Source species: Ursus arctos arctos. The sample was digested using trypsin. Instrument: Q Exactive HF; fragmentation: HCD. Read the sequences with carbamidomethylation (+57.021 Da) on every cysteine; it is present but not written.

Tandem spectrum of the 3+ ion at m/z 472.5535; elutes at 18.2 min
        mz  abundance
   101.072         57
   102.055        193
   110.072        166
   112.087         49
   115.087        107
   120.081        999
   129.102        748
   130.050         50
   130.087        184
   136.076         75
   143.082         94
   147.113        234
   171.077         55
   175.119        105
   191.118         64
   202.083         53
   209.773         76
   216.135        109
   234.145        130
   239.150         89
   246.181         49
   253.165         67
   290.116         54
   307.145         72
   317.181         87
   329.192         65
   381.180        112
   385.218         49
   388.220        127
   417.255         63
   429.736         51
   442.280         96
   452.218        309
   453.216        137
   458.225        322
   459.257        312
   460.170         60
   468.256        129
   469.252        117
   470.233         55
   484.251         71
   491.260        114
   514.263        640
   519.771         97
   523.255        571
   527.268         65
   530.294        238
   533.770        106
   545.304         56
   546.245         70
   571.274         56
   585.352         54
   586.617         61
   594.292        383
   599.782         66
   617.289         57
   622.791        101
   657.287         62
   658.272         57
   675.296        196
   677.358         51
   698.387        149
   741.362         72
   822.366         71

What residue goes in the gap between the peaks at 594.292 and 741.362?
The observed gap, 147.070, agrees with the residue mass of phenylalanine (F), 147.068.

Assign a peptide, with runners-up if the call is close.
SKNSEEFAAAM(ox)SK (confidence 0.99)

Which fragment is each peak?
147.113 is y1 +K, 234.145 is y2 +S, 381.180 is y3 +M(ox), 452.218 is y4 +A, 523.255 is y5 +A, 594.292 is y6 +A, 741.362 is y7 +F, 216.135 is b2 +SK, 675.296 is b6, 822.366 is b7 +F, 129.102 is y1-H2O, 130.087 is y1-NH3, 317.181 is y3-CH4SO, 388.220 is y4-CH4SO, 459.257 is y5-CH4SO, 530.294 is y6-CH4SO, 677.358 is y7-CH4SO, 657.287 is b6-H2O, 658.272 is b6-NH3, 290.116 is internal AAM(ox), 460.170 is internal NSEE, 102.055 is imm E, 120.081 is imm F

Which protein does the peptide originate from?
Apolipoprotein B (APOB, A0A452SJS0, Ursus americanus), residues 104 to 116 (shared; other genes: 1).

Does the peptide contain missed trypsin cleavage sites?
1 skipped, after K2.

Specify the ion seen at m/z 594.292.
m/z 594.292 is due to y6, that is, the last 6 residues (AAAMSK), charge 1+.